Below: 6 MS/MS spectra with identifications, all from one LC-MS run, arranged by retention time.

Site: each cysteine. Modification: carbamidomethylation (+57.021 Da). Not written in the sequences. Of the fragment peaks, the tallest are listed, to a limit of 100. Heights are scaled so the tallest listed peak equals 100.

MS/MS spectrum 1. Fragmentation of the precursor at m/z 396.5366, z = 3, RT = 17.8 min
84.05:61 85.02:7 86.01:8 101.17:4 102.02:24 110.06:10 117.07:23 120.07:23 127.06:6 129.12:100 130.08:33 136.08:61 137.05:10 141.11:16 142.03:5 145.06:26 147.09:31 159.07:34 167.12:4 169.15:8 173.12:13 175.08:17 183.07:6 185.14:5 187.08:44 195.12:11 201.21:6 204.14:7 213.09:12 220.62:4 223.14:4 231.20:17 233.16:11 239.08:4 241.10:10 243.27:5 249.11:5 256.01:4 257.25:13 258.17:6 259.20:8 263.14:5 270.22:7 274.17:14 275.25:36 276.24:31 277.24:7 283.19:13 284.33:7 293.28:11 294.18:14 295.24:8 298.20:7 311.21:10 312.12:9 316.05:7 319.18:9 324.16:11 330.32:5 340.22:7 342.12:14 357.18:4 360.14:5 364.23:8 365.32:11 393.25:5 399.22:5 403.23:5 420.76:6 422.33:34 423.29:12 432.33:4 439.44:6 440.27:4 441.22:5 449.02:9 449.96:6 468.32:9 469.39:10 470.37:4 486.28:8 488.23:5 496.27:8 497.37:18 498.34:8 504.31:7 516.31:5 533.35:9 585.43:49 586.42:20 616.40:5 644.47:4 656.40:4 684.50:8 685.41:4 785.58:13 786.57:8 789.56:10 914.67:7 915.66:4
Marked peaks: 129.12 -> y1-18, 136.08 -> imm(Y), 585.43 -> y4, 275.25 -> y2, 422.33 -> y3, 147.09 -> y1, 145.06 -> b2, 120.07 -> imm(F), 117.07 -> a2, 586.42 -> y4 M+1, 274.17 -> b3, 257.25 -> y2-18, 785.58 -> y6, 423.29 -> y3 M+1, 293.28 -> b6-18^2+ or y4^2+, 684.50 -> y5, 504.31 -> b5, 914.67 -> y7, 127.06 -> b2-18, 403.23 -> b4, 393.25 -> y6^2+, 915.66 -> y7 M+1, 685.41 -> y5 M+1
Likeliest peptide: SGEETVYFKK [very high, 99%]
Calculated mass: 1186.5870 Da | Intensity explained: 39% | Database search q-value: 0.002 | Residues whose order the peaks leave open: S1-G2

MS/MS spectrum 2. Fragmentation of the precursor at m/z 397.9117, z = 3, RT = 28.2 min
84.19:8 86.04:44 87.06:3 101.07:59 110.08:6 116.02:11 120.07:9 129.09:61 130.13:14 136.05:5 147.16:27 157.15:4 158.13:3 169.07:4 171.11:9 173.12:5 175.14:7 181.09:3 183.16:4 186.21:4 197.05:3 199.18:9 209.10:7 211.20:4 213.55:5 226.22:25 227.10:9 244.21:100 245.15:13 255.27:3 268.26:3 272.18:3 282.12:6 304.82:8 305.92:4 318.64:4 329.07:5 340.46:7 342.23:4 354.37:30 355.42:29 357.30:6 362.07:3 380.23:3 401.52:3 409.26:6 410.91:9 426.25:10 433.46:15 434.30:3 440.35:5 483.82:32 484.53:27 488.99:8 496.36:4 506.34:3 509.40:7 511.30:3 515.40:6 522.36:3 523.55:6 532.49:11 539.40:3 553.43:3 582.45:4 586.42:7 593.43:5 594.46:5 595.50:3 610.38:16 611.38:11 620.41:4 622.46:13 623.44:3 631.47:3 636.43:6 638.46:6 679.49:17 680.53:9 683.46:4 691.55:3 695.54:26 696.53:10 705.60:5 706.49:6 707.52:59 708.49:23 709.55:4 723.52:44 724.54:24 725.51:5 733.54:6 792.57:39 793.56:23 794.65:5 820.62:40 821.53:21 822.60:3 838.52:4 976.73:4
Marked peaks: 244.21 -> y2, 129.09 -> b2, 101.07 -> a2, 86.04 -> imm(L/I), 483.82 -> y9^2+, 147.16 -> y1, 226.22 -> b3 or y2-18, 433.46 -> y8^2+, 532.49 -> y10^2+, 638.46 -> y6, 357.30 -> y3, 380.23 -> b5-18
Likeliest peptide: GAPTARPLALPK [very high, 99%]
Calculated mass: 1190.7135 Da | Intensity explained: 32% | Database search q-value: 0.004 | Residues whose order the peaks leave open: G1-A2, A5-R6, P7-A9

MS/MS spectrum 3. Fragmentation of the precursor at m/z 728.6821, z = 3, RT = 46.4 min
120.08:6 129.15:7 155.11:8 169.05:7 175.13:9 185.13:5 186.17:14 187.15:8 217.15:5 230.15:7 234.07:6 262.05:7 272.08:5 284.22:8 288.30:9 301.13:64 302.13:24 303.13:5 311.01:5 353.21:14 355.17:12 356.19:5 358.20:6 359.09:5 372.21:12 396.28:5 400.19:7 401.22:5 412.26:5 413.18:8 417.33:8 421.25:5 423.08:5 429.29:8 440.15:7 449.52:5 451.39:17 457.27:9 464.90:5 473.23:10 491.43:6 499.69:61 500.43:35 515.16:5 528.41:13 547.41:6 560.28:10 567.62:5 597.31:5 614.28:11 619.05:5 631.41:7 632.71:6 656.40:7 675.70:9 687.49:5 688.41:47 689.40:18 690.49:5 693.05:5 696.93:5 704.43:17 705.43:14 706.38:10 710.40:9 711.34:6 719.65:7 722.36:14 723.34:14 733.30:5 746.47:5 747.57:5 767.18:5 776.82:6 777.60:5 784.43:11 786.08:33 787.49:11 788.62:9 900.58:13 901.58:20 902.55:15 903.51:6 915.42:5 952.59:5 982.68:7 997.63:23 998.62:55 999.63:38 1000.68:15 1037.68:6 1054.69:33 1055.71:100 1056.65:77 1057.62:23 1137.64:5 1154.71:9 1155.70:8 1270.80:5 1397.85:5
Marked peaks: 688.41 -> y7, 786.08 -> y16^2+, 689.40 -> y7 M+1, 614.28 -> b6, 787.49 -> y8, 473.23 -> y4, 560.28 -> y5, 175.13 -> y1, 631.41 -> y6, 262.05 -> b2, 358.20 -> y3-18, 234.07 -> a2, 120.08 -> imm(F), 915.42 -> y9, 952.59 -> b10, 597.31 -> b6-17
Likeliest peptide: NFPSPAPPSGTSEQVGASPSNR [high, 90%]
Calculated mass: 2183.0243 Da | Intensity explained: 15% | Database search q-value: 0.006 | Residues whose order the peaks leave open: N1-F2, P3-A6, P7-G10, T11-E13, P19-N21

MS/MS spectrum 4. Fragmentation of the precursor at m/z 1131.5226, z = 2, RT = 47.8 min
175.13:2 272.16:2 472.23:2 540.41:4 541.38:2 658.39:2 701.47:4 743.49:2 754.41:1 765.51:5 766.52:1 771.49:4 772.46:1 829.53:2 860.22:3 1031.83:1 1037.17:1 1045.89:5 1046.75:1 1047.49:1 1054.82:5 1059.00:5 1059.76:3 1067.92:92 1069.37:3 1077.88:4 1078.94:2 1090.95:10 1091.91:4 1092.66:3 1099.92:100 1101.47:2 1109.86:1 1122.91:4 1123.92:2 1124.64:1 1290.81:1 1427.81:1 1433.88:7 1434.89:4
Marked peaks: 1433.88 -> b13, 1434.89 -> b13 M+1, 771.49 -> b7, 658.39 -> b6, 829.53 -> y7, 754.41 -> b7-17, 772.46 -> b7 M+1
Likeliest peptide: RDETGVLPYSTVDAM[+15.9949]M[+15.9949]TTSR [high, 90%]
Calculated mass: 2261.0304 Da | Intensity explained: 7% | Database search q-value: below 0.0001 | Residues whose order the peaks leave open: R1-V6, P8-D13, A14-R20

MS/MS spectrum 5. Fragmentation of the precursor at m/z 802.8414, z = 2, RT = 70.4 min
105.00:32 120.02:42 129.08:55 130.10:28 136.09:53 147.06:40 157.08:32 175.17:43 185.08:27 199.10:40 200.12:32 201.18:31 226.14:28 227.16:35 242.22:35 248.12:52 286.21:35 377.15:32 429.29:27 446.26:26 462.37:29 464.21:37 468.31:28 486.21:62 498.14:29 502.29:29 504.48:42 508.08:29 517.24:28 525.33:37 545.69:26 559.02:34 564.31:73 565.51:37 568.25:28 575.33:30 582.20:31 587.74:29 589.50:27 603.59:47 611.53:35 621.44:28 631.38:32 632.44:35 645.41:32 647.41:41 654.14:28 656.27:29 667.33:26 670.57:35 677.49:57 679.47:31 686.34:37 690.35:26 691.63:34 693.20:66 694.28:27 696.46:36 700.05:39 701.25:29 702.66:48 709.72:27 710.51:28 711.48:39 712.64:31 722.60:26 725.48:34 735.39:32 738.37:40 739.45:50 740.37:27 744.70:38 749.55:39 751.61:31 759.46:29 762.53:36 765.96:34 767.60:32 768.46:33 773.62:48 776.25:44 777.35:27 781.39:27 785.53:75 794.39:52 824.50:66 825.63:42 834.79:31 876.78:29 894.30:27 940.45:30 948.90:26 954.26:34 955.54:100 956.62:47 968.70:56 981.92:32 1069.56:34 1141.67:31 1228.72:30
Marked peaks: 955.54 -> y8, 564.31 -> y5, 824.50 -> y7, 677.49 -> y6, 248.12 -> b2, 956.62 -> y8 M+1, 825.63 -> y7 M+1, 120.02 -> imm(F), 147.06 -> y1, 464.21 -> b4, 565.51 -> y5 M+1, 377.15 -> b3, 1141.67 -> y9, 679.47 -> y11^2+, 1228.72 -> y10, 759.46 -> y12^2+, 781.39 -> b6, 446.26 -> b4-18
Likeliest peptide: SCESWMFLSQDSK [very high, 99%]
Calculated mass: 1603.6647 Da | Intensity explained: 22% | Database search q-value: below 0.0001 | Residues whose order the peaks leave open: S9-S12

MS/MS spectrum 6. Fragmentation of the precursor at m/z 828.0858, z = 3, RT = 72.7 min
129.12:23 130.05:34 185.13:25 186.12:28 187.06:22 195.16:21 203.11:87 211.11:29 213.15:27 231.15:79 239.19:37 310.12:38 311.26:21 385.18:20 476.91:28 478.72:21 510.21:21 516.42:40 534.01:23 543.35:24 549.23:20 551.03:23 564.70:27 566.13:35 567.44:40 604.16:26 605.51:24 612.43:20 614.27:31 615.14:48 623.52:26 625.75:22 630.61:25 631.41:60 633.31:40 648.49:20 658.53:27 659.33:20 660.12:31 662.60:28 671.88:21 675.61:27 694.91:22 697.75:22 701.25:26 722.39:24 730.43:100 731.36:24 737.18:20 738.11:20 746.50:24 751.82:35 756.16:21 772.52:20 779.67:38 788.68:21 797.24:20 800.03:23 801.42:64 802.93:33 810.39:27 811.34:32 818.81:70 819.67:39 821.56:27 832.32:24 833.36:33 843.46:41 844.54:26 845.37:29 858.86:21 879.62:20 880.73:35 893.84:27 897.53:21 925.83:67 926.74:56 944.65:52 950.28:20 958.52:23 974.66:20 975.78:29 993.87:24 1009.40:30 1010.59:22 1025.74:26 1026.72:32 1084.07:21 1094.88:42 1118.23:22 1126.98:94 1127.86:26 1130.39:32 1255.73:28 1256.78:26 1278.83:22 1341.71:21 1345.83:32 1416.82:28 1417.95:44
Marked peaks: 730.43 -> y6, 1126.98 -> y21^2+, 203.11 -> a2, 231.15 -> b2, 925.83 -> y17^2+, 631.41 -> y5, 944.65 -> y8, 843.46 -> y7, 516.42 -> y4, 633.31 -> b6, 751.82 -> y21^3+, 566.13 -> y9^2+, 833.36 -> y15^2+, 1130.39 -> y9, 1255.73 -> b13, 213.15 -> b2-18, 1025.74 -> y19^2+, 844.54 -> y7 M+1, 1256.78 -> b13 M+1, 731.36 -> y6 M+1, 1341.71 -> y12
Likeliest peptide: TESDTVGKPLLGGPWTLVDM[+15.9949]HGR [very high, 99%]
Calculated mass: 2481.2322 Da | Intensity explained: 31% | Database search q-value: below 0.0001 | Residues whose order the peaks leave open: T1-E2, S3-D4, T5-V6, G7-K8, P9-L11, M20-R23

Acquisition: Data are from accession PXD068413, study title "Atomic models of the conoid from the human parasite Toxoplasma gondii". Sample origin: Toxoplasma gondii. Cryo-EM structures of the Toxoplasma gondii conoid complexes were determined and conoid proteins identified. Proteomics of isolated conoid preparations (gel-separated, pooled sections) supported protein identification; a single run is deposited. The proteins had been digested by trypsin. Acquired on Orbitrap Eclipse. Expect fragment mass errors of up to 0.5 m/z.